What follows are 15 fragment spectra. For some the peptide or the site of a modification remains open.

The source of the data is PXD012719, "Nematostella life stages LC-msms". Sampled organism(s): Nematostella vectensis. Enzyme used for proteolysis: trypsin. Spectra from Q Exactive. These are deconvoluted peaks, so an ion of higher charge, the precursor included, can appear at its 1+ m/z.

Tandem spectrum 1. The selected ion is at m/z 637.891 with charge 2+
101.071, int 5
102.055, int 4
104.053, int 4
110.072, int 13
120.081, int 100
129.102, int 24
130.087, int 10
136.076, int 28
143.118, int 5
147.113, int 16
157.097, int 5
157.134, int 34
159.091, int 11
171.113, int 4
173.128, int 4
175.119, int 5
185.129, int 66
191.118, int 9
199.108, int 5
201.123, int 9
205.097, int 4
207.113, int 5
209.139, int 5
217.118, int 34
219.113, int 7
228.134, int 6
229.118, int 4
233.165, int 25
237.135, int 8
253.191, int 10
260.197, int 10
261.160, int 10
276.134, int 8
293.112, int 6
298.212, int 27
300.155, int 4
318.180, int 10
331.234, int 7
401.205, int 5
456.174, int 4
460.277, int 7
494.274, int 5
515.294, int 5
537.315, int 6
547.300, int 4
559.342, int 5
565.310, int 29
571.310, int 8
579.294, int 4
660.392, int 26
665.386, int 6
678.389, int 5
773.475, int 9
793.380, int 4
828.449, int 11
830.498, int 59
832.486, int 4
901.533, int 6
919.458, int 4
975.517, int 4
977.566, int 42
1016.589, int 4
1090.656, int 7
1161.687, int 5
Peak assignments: y1 +K (147.113); y2 +I (260.197); y3 +A (331.234); y4 +E (460.277); y5 +V (559.342); y6 +T (660.392); y7 +I (773.475); y8 +G (830.498); y9 +F (977.566); y10 +L (1090.656); y11 +A (1161.687); b2 +LA (185.129); b3 +L (298.212); y1-H2O (129.102); y1-NH3 (130.087); y10-NH3++ (537.315); a2 (157.134); int GI-CO (143.118); int GI (171.113); int TV-CO (173.128); int TV (201.123); int FG (205.097); int VE (229.118); int LF-CO (233.165); int LF (261.160); int VEA (300.155); int LFG (318.180); int TVEA (401.205); imm. E (102.055); imm. F (120.081)
Putative peptide: LALFGITVEAIK (prob. 99%)
Modifications: none; Molecular formula: C61H103N13O16; Intensity explained: 66%; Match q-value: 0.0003; Order taken from the database: none

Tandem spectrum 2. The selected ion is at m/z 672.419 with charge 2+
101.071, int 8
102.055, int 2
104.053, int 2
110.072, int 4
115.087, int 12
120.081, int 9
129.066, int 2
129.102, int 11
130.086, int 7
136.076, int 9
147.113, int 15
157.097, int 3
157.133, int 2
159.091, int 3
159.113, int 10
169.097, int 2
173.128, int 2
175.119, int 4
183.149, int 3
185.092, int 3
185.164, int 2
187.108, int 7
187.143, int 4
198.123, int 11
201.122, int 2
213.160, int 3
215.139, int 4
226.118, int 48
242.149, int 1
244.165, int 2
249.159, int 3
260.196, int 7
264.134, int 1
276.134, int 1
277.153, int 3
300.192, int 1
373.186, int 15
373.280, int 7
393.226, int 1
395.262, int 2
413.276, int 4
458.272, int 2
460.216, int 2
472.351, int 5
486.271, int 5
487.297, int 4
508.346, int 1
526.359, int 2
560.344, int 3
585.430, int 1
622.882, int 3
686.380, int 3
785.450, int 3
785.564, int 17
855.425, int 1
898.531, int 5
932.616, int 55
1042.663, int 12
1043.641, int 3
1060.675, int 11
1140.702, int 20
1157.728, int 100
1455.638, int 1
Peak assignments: y1 +K (147.113); y2 +I (260.196); y3 +L (373.280); y4 +V (472.351); y5 +L (585.430); y8 +FIS (932.616); y9 +Q (1060.675); y10 +P (1157.728); y11++ +S (622.882); b2 +VS (187.108); y1-H2O (129.102); y1-NH3 (130.086); y9-H2O (1042.663); y9-NH3 (1043.641); y10-NH3 (1140.702); b2-H2O (169.097); a2 (159.113); int SP-CO (157.097); int IS-CO (173.128); int SP (185.092); int LV-CO (185.164); int PQ-CO (198.123); int IS (201.122); int LV (213.160); int PQ (226.118); int QF (276.134); int SLV (300.192); int PQF (373.186); int ISLV (413.276); int SPQF (460.216); int PQFI (486.271); imm. Q (101.071); imm. F (120.081)
Putative peptide: VSPQFISLVLIK (prob. 99%)
Modifications: none; Molecular formula: C65H110N14O16; Intensity explained: 79%; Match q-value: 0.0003; Order taken from the database: F5-S7

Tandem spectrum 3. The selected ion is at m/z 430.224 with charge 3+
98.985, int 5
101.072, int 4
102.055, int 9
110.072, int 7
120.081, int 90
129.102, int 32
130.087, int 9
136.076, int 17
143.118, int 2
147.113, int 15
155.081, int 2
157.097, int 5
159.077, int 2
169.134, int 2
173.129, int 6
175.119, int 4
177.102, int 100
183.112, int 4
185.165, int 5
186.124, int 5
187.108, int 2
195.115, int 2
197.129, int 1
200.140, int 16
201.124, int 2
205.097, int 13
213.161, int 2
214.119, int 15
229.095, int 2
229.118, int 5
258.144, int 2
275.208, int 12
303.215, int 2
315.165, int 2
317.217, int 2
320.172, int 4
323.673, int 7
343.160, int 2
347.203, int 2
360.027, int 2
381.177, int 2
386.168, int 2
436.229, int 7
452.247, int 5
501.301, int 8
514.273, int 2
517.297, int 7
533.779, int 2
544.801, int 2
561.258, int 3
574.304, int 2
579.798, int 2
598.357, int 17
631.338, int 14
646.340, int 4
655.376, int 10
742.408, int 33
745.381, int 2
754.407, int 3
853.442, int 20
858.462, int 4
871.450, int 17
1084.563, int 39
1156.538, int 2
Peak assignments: y1 +K (147.113); y2 +K (275.208); y4 +PE (501.301); y5 +P (598.357); y6 +G (655.376); y7 +S (742.408); y8 +E (871.450); y8++ (436.229); y10++ +GV (514.273); y11 +G (1084.563); b2 +GF (205.097); y1-H2O (129.102); y1-NH3 (130.087); y8-H2O (853.442); y11-H2O++ (533.779); a2 (177.102); int GP (155.081); int GV (157.097); int VE-CO (201.124); int GGV (214.119); int VE (229.118); int EK (258.144); int GGVE (343.160); int GPPE (381.177); int PPEK (452.247); imm. E (102.055); imm. F (120.081)
Putative peptide: GFGGVESGPPEKK (prob. 99%)
Modifications: none; Molecular formula: C57H89N15O19; Intensity explained: 75%; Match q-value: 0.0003; Order taken from the database: G1-F2, G4-V5, P10-E11

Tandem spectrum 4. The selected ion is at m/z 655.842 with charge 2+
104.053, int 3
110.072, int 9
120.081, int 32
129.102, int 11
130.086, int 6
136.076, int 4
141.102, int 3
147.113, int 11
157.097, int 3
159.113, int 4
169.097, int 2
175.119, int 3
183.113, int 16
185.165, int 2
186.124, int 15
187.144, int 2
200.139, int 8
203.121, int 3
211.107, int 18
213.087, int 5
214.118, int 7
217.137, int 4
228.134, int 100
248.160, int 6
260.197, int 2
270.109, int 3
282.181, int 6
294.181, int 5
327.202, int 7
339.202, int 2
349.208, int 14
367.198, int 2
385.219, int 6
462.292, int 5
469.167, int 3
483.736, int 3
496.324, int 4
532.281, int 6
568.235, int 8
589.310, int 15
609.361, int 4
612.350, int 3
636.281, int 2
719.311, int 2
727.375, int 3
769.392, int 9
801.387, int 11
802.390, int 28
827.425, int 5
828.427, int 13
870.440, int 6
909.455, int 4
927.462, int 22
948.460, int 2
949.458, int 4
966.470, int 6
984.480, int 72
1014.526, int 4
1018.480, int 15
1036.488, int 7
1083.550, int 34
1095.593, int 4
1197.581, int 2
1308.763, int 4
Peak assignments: y1 +K (147.113); y2 +T (248.160); y3 +T (349.208); y4 +L (462.292); y5 +F (609.361); y6 +C[+57.0215] (769.392); y7 +T (870.440); y8 +G (927.462); y9 +G (984.480); y10 +V (1083.550); b2 +LN (228.134); b3 +V (327.202); y1-H2O (129.102); y1-NH3 (130.086); y8-H2O (909.455); y9-H2O (966.470); y9-H2O++ (483.736); b2-NH3 (211.107); b4-NH3 (367.198); a2 (200.139); int VG (157.097); int NV-CO (186.124); int NV (214.118); imm. F (120.081)
Putative peptide: LNVGGTC[+57.0215]FLTTK (prob. 99%)
Modifications: carbamidomethylation on C7; Molecular formula: C57H95N15O18S; Intensity explained: 64%; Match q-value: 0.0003; Order taken from the database: L1-N2

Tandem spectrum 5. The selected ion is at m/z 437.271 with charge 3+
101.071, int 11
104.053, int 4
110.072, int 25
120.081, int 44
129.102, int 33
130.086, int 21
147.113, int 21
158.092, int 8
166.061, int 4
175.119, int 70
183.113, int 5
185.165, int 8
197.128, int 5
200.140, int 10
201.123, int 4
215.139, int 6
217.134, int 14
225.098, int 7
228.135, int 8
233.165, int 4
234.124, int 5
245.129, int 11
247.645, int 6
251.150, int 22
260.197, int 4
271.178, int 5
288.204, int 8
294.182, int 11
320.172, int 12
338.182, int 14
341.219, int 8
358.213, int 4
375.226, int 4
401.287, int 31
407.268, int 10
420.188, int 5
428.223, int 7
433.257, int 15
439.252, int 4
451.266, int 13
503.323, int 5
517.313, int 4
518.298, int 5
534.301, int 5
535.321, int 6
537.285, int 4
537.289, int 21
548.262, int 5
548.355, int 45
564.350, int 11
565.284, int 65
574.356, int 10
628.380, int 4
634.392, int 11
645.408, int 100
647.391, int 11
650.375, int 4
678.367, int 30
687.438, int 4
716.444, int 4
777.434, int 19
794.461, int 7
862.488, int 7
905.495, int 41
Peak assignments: y1 +R (175.119); y2 +L (288.204); y3 +L (401.287); y4 +F (548.355); y5 +P (645.408); b2 +LH (251.150); b3 +S (338.182); b4 +I (451.266); b5 +L (564.350); y1-NH3 (158.092); y2-NH3 (271.178); y5-NH3 (628.380); b3-H2O (320.172); b4-H2O (433.257); b4-H2O++ (217.134); b6-H2O (647.391); int SI-H2O (183.113); int LT-H2O (197.128); int SI (201.123); int LT (215.139); int HS (225.098); int PF (245.129); int PFL (358.213); imm. H (110.072); imm. F (120.081)
Putative peptide: LHSILTPFLLR (prob. 99%)
Modifications: none; Molecular formula: C63H104N16O14; Intensity explained: 52%; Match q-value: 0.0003; Order taken from the database: L1-H2

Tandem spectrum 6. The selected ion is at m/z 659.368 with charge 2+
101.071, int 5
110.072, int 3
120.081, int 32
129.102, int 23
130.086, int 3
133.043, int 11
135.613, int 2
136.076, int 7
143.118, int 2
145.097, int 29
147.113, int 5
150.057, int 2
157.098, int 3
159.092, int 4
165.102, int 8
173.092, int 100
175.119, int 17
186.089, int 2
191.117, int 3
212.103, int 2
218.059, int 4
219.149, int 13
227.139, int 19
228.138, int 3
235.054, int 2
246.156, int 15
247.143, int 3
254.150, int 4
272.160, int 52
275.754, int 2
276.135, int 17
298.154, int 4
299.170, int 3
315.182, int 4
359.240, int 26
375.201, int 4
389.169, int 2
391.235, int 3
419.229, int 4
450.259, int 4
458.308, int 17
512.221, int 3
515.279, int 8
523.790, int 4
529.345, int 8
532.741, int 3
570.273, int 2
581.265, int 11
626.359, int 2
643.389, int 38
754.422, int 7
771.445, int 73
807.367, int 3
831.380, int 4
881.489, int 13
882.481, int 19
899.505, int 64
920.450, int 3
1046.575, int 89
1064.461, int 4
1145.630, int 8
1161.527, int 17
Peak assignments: y1 +R (175.119); y2 +A (246.156); y3 +L (359.240); y4 +V (458.308); y5 +A (529.345); y6 +N (643.389); y7 +Q (771.445); y8 +Q (899.505); y8++ (450.259); y9 +F (1046.575); y9++ (523.790); b2 +TA (173.092); b3 +V (272.160); b4 +F (419.229); y6-NH3 (626.359); y7-NH3 (754.422); y8-NH3 (882.481); y9-NH3++ (515.279); b3-H2O (254.150); a2 (145.097); a4 (391.235); int NA (186.089); int VF-CO (219.149); int VF (247.143); int FQ (276.135); int VFQ (375.201); imm. Q (101.071); imm. F (120.081)
Putative peptide: TAVFQQNAVLAR (prob. 99%)
Modifications: none; Molecular formula: C58H96N18O17; Intensity explained: 78%; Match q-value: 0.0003; Order taken from the database: T1-A2

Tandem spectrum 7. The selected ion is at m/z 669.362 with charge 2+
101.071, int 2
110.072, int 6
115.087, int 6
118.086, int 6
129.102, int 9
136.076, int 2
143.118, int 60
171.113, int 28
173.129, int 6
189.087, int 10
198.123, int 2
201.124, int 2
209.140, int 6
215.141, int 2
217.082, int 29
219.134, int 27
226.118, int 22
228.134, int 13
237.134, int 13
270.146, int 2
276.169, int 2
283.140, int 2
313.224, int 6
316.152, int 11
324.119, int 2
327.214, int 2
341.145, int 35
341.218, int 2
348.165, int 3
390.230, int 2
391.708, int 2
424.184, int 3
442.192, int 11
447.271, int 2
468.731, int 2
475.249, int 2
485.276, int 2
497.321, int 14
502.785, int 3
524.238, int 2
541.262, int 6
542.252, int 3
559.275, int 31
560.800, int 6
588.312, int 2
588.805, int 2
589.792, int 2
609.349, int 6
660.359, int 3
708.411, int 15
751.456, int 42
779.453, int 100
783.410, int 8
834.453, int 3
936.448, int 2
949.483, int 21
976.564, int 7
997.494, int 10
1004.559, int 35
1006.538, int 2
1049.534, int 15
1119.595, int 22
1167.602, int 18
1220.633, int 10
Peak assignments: y9 (997.494); y11 +VA (1167.602); b2 +LG (171.113); b4 +VA (341.218); b9 (834.453); b10 +D (949.483); b10++ (475.249); y1-H2O (129.102); a2 (143.118); a4 (313.224); prec-H2O++ (660.359); int GVA (228.134); imm. H (110.072)
Putative peptide: LGVAEGGHIDKNK (prob. 80%)

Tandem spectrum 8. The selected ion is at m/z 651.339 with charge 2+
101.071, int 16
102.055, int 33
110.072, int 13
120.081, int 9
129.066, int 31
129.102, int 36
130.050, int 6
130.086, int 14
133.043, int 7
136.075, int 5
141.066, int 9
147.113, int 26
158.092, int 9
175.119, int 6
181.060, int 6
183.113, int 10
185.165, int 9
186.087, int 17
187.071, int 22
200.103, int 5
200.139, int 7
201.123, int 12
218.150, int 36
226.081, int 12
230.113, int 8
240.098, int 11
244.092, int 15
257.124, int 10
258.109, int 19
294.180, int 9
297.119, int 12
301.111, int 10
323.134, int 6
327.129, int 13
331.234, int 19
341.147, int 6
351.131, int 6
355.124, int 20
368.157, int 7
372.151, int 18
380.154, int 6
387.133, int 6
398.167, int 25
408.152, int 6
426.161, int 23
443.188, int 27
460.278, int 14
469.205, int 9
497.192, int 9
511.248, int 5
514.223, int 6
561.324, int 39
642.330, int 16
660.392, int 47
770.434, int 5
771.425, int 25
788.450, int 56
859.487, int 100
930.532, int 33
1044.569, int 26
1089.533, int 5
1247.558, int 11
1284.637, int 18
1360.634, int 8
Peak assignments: y1 +K (147.113); y2 +A (218.150); y3 +I (331.234); y4 +E (460.278); y5 +T (561.324); y6 +V (660.392); y7 +Q (788.450); y8 +A (859.487); y9 +A (930.532); y10 +N (1044.569); b2 +AG (129.066); b3 +E (258.109); b4 +N (372.151); b5 +A (443.188); b6 +A (514.223); y1-H2O (129.102); y1-NH3 (130.086); y2-H2O (200.139); y2-NH3 (201.123); y7-H2O (770.434); y7-NH3 (771.425); b3-H2O (240.098); b4-NH3 (355.124); b5-NH3 (426.161); a2 (101.071); a3 (230.113); prec-H2O++ (642.330); int NA-CO (158.092); int NA (186.087); int GE (187.071); int AQ (200.103); int EN-H2O (226.081); int EN (244.092); int NAA (257.124); imm. E (102.055)
Putative peptide: AGENAAQVTEIAK (prob. 99%)
Modifications: none; Molecular formula: C54H92N16O21; Intensity explained: 76%; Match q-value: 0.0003; Order taken from the database: A1-G2

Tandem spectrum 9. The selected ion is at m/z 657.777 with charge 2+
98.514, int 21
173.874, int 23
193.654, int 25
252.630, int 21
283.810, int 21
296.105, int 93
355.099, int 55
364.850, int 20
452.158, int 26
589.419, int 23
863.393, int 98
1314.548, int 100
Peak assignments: y7 (863.393); b3 +C[+57.0215]YQ (452.158); a2 (296.105); prec (1314.548)
Putative peptide: C[+57.0215]YQPC[+57.0215]KDSEK (prob. 60%)

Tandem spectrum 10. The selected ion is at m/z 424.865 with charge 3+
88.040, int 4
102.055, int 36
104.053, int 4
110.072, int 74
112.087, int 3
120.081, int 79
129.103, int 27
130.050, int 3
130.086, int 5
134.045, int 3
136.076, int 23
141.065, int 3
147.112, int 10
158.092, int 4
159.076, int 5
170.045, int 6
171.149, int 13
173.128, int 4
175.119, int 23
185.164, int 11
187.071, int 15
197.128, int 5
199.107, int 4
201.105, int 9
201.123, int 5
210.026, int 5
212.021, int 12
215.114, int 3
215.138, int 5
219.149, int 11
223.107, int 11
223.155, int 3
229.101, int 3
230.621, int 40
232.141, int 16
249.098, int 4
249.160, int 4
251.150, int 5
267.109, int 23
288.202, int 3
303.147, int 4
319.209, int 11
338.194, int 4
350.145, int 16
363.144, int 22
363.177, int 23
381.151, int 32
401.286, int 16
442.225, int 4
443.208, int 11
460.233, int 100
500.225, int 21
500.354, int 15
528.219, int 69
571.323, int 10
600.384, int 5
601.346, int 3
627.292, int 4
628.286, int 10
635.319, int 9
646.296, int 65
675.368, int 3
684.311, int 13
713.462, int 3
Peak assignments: y1 +R (175.119); y2 +G (232.141); y3 +M (363.177); y4 +P (460.233); y4++ (230.621); y6 +GE (646.296); b2 +HE (267.109); b3 +N (381.151); b4 +F (528.219); b5 +V (627.292); b6 +G (684.311); y1-NH3 (158.092); y2-NH3 (215.114); y4-H2O (442.225); y4-NH3 (443.208); y6-H2O (628.286); b2-H2O (249.098); b3-H2O (363.144); a4 (500.225); int GE-CO (159.076); int GE (187.071); int PM-CO (201.105); int PM (229.101); imm. E (102.055); imm. M (104.053); imm. H (110.072); imm. R-NH3 (112.087); imm. F (120.081)
Putative peptide: HENFVGEPMGR (prob. 99%)
Modifications: none; Molecular formula: C54H81N17O17S; Intensity explained: 72%; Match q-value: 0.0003; Order taken from the database: H1-E2

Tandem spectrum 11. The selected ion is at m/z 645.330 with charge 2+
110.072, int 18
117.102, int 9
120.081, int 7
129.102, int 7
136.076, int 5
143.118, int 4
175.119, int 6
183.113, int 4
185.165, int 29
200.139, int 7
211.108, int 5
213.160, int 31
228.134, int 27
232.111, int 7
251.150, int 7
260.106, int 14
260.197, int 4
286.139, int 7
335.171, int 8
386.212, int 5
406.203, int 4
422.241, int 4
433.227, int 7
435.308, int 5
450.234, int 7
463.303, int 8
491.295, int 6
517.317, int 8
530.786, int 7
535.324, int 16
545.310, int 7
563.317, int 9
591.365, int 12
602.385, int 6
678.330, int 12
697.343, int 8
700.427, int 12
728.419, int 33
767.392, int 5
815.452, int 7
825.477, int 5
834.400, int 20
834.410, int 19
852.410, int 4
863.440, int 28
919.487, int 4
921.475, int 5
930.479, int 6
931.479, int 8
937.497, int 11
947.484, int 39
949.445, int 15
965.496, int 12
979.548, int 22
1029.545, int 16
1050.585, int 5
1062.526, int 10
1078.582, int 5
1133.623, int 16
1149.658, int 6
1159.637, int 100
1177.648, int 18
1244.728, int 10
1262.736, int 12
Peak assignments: y6 (678.330); y8 +GV (834.410); y9 +D (949.445); y10 +I (1062.526); b2 +IN (228.134); y1-H2O (129.102); b2-NH3 (211.108); a2 (200.139)
Putative peptide: INIDGVSIEDSK (prob. 90%)
Modifications: none; Molecular formula: C54H92N14O22; Intensity explained: 13%; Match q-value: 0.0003; Order taken from the database: I1-N2, G5-V6, S7-K12

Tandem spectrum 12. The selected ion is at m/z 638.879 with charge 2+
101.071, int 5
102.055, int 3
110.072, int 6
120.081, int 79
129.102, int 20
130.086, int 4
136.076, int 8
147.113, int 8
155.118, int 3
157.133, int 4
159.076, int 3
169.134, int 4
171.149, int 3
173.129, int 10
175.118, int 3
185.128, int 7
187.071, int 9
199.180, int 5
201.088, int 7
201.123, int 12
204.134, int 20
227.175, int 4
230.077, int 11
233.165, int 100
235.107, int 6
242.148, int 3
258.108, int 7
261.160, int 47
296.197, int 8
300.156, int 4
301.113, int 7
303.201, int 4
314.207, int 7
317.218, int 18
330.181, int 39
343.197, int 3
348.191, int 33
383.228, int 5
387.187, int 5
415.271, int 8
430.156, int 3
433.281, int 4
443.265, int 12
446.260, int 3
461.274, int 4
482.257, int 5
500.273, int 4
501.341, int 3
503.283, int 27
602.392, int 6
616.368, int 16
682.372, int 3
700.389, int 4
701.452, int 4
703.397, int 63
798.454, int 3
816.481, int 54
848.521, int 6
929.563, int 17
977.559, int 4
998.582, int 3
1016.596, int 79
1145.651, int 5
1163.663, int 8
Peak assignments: y1 +K (147.113); y2 +G (204.134); y3 +I (317.218); y4 +E (446.260); y5 +G (503.283); y6 +L (616.368); y7 +S (703.397); y8 +L (816.481); y9 +L (929.563); y10 +S (1016.596); y11 +F (1163.663); b2 +LF (261.160); b3 +S (348.191); b4 +L (461.274); y1-H2O (129.102); y1-NH3 (130.086); y7-H2O++ (343.197); y10-H2O (998.582); y11-H2O (1145.651); b3-H2O (330.181); b4-H2O (443.265); a2 (233.165); a4 (433.281); int GE-CO (159.076); int SL-CO (173.129); int GE (187.071); int LL-CO (199.180); int SL (201.123); int LL (227.175); int FS (235.107); int SLL-H2O (296.197); int LGE (300.156); int SLL (314.207); int SLGE (387.187); imm. E (102.055); imm. F (120.081)
Putative peptide: LFSLLSLGEIGK (prob. 99%)
Modifications: none; Molecular formula: C60H101N13O17; Intensity explained: 84%; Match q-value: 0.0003; Order taken from the database: none

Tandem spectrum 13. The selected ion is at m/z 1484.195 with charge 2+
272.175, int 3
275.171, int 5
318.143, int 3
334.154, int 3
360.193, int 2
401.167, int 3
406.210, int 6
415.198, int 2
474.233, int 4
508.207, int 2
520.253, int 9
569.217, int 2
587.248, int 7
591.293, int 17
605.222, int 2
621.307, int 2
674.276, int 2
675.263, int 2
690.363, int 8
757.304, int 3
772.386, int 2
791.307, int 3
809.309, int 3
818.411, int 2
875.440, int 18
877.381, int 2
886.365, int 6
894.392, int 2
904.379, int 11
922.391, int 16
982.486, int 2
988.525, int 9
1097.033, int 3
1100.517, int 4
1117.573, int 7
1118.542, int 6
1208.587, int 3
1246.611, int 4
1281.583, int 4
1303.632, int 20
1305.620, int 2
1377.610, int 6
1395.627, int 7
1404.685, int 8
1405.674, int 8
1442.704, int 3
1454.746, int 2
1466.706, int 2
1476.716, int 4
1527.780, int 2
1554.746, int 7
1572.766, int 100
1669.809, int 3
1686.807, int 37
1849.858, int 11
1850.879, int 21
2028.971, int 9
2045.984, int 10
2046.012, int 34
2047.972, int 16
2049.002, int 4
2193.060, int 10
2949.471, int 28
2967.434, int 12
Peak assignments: y3 +GAK (275.171); y4 +M (406.210); y5 +N (520.253); y6 +A (591.293); y7 +V (690.363); y8 +Q (818.411); y9 +G (875.440); y10 +L (988.525); y11 +E (1117.573); y12 +E (1246.611); y13 +G (1303.632); y14 +T (1404.685); y16 +PA (1572.766); y17 +N (1686.807); y18 +Y (1849.858); y20 +PV (2045.984); y21 +F (2193.060); y21++ (1097.033); b3 +WLD (415.198); b5 +GD (587.248); b6 +S (674.276); b8 +TF (922.391); b11 +PVY (1281.583); b12 +N (1395.627); y16-H2O (1554.746); y17-NH3 (1669.809); y20-NH3 (2028.971); b7-H2O (757.304); b8-H2O (904.379); b10-H2O (1100.517); b12-H2O (1377.610); a2 (272.175); int PVY (360.193); int LDGD (401.167); int PVYN (474.233)
Putative peptide: WLDGDSTFPVYNPATGEELGQVANMGAK (prob. 99%)
Modifications: none; Molecular formula: C131H195N33O44S; Intensity explained: 68%; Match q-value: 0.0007; Order taken from the database: W1-D3, G4-D5, P9-V10, P13-A14, G26-K28

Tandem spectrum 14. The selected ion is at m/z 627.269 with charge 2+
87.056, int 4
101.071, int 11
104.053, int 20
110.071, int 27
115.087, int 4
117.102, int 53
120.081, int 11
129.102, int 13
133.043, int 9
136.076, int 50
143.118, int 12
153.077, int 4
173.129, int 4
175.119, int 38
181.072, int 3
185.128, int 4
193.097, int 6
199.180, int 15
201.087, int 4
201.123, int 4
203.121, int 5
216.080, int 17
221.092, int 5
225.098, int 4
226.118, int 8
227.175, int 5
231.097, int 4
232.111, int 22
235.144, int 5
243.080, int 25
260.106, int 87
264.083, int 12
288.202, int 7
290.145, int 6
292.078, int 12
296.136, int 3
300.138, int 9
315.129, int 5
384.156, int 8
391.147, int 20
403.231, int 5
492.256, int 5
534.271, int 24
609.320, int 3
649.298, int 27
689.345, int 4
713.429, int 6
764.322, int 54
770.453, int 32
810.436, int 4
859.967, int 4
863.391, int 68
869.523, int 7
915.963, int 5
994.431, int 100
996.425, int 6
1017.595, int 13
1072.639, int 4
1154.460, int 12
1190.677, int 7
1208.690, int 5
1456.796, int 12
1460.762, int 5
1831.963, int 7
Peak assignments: y1 +R (175.119); y2 +D (290.145); y3 +L (403.231); y4 +M (534.271); y5 +D (649.298); y6 +D (764.322); y7 +V (863.391); y8 +M (994.431); y9 +C[+57.0215] (1154.460); b2 +VC[+57.0215] (260.106); b3 +M (391.147); a2 (232.111); int C[+57.0215]M-CO (264.083); int C[+57.0215]M (292.078); imm. M (104.053); imm. C(cam) (133.043)
Putative peptide: VC[+57.0215]MVDDMLDR (prob. 99%)
Modifications: carbamidomethylation on C2; Molecular formula: C49H84N14O18S3; Intensity explained: 53%; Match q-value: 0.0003; Order taken from the database: none

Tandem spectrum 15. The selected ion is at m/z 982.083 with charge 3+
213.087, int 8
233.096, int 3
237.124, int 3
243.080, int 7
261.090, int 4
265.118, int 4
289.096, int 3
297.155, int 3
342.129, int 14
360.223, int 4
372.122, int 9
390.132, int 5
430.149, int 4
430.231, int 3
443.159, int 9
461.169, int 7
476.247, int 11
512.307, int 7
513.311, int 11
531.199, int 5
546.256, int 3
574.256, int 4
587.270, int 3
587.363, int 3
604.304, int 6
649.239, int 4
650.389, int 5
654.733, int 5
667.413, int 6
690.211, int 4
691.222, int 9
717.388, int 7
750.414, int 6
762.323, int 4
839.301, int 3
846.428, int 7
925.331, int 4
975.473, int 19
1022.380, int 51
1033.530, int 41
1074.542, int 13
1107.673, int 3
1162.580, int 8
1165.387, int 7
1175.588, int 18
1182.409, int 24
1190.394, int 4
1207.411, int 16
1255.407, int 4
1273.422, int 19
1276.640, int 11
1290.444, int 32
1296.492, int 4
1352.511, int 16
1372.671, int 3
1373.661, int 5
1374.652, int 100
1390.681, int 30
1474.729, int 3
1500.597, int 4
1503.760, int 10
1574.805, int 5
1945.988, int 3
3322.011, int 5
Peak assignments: y3 +NVK (360.223); y6 +YNI (750.414); y9 +PGE (1033.530); y10 +E (1162.580); y12 +PD (1374.652); b2 +C[+57.0215]Q (289.096); b6 (690.211); b11 (1207.411); b11-NH3 (1190.394); b12-H2O (1290.444); int PDE (342.129)
Putative peptide: C[+57.0215]QDNGDGSC[+57.0215]NVTYVPDEPGEYNINVK (prob. 90%)
Modifications: carbamidomethylation on C1 and carbamidomethylation on C9; Molecular formula: C121H182N34O48S2; Intensity explained: 35%; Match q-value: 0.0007; Order taken from the database: C1-Q2, D3-D6, G7-V11, T12-V14, P15-D16, P18-E20, Y21-I23, N24-K26